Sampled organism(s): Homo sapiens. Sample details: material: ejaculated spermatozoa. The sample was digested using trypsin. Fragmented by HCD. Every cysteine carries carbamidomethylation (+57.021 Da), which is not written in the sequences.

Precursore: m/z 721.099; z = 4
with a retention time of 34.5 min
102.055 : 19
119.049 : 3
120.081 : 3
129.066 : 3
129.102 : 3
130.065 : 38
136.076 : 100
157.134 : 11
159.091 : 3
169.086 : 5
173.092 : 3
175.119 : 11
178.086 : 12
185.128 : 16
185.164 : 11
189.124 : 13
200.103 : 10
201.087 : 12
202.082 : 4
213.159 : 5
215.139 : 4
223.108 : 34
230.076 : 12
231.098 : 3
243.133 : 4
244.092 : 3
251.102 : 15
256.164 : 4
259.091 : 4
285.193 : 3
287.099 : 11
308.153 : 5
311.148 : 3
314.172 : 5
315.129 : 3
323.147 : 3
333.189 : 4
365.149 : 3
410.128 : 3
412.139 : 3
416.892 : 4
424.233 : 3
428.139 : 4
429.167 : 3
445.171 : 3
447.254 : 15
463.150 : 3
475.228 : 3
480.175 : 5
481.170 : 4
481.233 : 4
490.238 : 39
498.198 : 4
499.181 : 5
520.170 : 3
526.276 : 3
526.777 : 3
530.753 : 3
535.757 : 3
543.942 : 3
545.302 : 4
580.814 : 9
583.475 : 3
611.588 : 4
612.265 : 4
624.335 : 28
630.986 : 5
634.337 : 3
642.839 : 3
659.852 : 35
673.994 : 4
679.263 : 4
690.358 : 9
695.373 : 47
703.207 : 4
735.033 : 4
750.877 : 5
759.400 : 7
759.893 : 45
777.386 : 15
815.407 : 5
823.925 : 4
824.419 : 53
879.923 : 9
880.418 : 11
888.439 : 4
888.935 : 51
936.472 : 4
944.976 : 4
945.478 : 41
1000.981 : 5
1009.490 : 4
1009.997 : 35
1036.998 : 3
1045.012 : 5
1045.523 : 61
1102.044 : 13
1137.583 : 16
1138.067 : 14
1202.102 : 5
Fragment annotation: 175.119 y1, 333.189 y3, 424.233 y7(2+), 545.302 y9(2+), 580.814 y10(2+), 624.335 y11(2+), 659.852 y12(2+), 695.373 y13(2+), 759.893 y14(2+), 824.419 y15(2+), 888.935 y16(2+), 945.478 y17(2+), 1009.997 y18(2+), 1045.523 y19(2+), 1102.044 y20(2+), 735.033 y20(3+), 1137.583 y21(2+), 251.102 b2, 365.149 b3, 480.175 b4, 679.263 b7, 750.877 y14-H2O(2+), 815.407 y15-H2O(2+), 879.923 y16-H2O(2+), 880.418 y16-NH3(2+), 936.472 y17-H2O(2+), 1000.981 y18-H2O(2+), 1036.998 y19-NH3(2+), 463.150 b4-NH3, 520.170 b5-NH3, 223.108 a2, 129.066 int(GA), 157.134 int(AL-CO), 173.092 int(AE-CO), 185.128 int(AL), 200.103 int(GAA), 201.087 int(AE), 202.082 int(SN), 215.139 int(EL-CO), 230.076 int(ND), 231.098 int(EE-CO), 243.133 int(EL), 244.092 int(DGA), 256.164 int(AAL), 259.091 int(EE), 287.099 int(NDG), 314.172 int(LAE), 315.129 int(DGAA), 102.055 imm E, 120.081 imm F, 136.076 imm Y
Possible sequences: {"YSNDGAALAELEEQ(+0.98)AASANKPNFRGTR": "very strong"}
Theoretical neutral mass: 2880.3638 Da
Bond coverage: 19 of 26
Protein's organism: Homo sapiens
Observed mass: 2880.367 Da
Stretches of unproven order: Y1-S2, G5-A6, N19-K20, P21-R24, G25-T26